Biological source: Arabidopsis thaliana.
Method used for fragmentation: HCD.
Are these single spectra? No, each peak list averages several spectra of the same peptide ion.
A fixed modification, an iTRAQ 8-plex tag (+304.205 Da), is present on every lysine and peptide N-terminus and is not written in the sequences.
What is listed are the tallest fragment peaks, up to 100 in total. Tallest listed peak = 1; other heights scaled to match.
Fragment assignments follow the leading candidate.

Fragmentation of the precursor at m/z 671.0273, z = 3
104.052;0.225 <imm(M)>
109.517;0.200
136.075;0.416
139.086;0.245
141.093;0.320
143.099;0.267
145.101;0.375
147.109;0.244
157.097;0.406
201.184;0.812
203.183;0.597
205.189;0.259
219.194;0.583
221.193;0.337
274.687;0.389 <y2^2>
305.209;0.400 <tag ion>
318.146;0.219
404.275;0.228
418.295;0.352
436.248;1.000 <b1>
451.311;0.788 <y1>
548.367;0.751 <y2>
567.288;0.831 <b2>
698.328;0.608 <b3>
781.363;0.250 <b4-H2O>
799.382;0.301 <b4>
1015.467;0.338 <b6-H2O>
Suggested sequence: MMMTFSVFPSPK, 99%
Modified residues: only the fixed ones; Formula: C78[13C]14H147N19[15N]2O22S3; Bonds covered: 6 of 11; Residues the ladder does not order: F5-S10